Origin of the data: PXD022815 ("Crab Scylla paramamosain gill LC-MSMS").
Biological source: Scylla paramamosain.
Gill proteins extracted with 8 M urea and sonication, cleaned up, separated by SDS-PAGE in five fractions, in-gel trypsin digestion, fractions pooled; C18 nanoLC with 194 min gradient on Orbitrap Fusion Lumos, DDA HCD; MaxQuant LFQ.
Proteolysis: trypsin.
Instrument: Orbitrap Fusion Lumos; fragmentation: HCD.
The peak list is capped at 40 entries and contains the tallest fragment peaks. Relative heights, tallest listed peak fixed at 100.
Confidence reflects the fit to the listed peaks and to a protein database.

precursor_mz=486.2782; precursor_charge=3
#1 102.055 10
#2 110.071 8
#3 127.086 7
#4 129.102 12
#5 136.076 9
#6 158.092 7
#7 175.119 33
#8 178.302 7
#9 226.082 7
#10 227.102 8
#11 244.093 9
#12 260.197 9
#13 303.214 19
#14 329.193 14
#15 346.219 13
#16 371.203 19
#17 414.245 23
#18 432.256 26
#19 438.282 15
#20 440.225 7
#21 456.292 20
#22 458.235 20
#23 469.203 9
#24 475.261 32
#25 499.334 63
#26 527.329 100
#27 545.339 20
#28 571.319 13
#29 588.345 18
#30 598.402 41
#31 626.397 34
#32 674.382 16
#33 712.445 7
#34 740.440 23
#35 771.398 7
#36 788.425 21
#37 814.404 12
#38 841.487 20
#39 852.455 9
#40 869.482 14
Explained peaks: 175.119 y1; 346.219 y2; 475.261 y3; 588.345 y4; 456.292 b4; 527.329 b5; 626.397 b6; 740.440 b7; 869.482 b8; 158.092 y1-NH3; 329.193 y2-NH3; 458.235 y3-NH3; 571.319 y4-NH3; 814.404 y6-NH3; 127.086 b2-NH3^2+; 438.282 b4-H2O; 852.455 b8-NH3; 499.334 a5; 598.402 a6; 712.445 a7; 841.487 a8; 226.082 internal NE-H2O; 244.093 internal NE; 102.055 Imm-E
First choice: RLVSAVNEIEK(carb)R [90%]
Mods: carbamylation on K11
Formula: C61H109N21O20
Precursor error: -2.1 ppm
Cleavages seen: 8 of 11